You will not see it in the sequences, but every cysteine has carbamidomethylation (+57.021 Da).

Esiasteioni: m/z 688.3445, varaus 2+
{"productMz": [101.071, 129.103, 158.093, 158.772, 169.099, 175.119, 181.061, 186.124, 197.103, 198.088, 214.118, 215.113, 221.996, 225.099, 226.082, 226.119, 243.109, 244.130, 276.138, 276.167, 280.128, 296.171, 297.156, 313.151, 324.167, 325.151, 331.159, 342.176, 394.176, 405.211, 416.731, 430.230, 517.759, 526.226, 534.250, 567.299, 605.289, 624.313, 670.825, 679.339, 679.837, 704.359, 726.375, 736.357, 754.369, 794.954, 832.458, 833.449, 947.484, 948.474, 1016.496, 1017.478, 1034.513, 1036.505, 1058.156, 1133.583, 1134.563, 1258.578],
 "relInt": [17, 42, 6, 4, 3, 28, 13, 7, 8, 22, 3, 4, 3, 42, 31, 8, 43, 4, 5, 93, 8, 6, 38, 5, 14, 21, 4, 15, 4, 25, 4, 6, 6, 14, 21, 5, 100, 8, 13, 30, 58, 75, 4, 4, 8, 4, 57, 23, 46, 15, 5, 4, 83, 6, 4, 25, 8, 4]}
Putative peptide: QNVSDKVAEETR
ID confidence: very strong
Mods: none | Elemental formula: C55H94N18O23 | Precursor mass error: +0.4 ppm | Protein: Triosephosphate isomerase (tpi-1, Q7S2Z9) | Location: 194-205 | Taxon: Neurospora crassa
Fragment annotation:
175.119 y1+
276.167 y2+
405.211 y3+
534.250 y4+
605.289 y5+
704.359 y6+
832.458 y7+
416.731 y7++
947.484 y8+
1034.513 y9+
517.759 y9++
1133.583 y10+
567.299 y10++
624.313 y11++
243.109 b2+
342.176 b3+
158.093 y1-NH3+
1016.496 y9-H2O+
1017.478 y9-NH3+
225.099 b2-H2O+
226.082 b2-NH3+
324.167 b3-H2O+
325.151 b3-NH3+
526.226 b5-H2O+
754.369 b7-NH3+
101.071 a1+
215.113 a2+
679.339 precursor-H2O++
679.837 precursor-NH3++
186.124 int. NV-CO
214.118 int. NV
244.130 int. DK
313.151 int. SDK-H2O
331.159 int. SDK
430.230 int. VSDK

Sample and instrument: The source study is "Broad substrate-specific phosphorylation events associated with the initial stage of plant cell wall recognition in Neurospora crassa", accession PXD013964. The sample material stems from Neurospora crassa. Cleavage enzyme: trypsin. What were the spectra measured on? Q Exactive.